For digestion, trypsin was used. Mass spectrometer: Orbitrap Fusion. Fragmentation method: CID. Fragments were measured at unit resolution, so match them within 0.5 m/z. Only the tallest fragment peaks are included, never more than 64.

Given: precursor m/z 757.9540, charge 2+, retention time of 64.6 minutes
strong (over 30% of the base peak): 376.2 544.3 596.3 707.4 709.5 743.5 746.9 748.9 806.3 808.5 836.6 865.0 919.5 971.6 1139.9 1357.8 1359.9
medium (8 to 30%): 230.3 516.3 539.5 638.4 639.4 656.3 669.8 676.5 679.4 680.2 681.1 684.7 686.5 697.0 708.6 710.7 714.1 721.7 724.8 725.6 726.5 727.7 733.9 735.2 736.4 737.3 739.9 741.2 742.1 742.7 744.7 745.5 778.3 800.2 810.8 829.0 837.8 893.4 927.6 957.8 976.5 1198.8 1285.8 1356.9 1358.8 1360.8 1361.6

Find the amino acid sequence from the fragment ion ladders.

From precursor m/z 757.9540 and charge 2+, the neutral mass comes to 1513.893 Da.

y series, C-terminal residue first, counted from water plus a proton (19.018):
y1 376.2: +357.2 = K(+229.16)
y2 539.5: +163.3 = Y
y3 596.3: +56.8 = G
y4 709.5: +113.2 = L/I
y5 808.5: +99.0 = V
y6 971.6: +163.1 = Y
y8 1198.8: +227.2 = possibly A + R, or L/I + N, or Q + V
Delta (MH+ - last y): 316.1 = S with the terminal +229.16

The b-ion series, read from the N-terminus, with a start of 1.007 (one proton):
b(n) 544.3: +543.3 = possibly Q + W, after taking off the terminal +229.16
b(n) 707.4: +163.1 = Y
b(n) 806.3: +98.9 = V
b(n) 919.5: +113.2 = L/I
b(n) 976.5: +57.0 = G
Between the last b ion and the whole peptide (MH+ - H2O): 520.4 = possibly K(+229.16) + Y

Reading, N- to C-terminus: [TMT6plex]-S<227.2>YVLGYK[TMT6plex] (unresolved stretches are given as masses). Leu and Ile weigh the same, so both are written L.

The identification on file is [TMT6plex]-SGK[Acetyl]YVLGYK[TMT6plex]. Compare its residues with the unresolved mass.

227.2 = GK[Acetyl] (calculated 227.127)
The peptide's calculated mass is 1513.891 Da.

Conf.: 99%
Peak annotations:
376.2	y1
539.5	y2
596.3	y3
709.5	y4
808.5	y5
971.6	y6
1198.8	y8
544.3	b3
707.4	b4
806.3	b5
919.5	b6
976.5	b7
516.3	a3
679.4	a4
748.9	parent-H2O++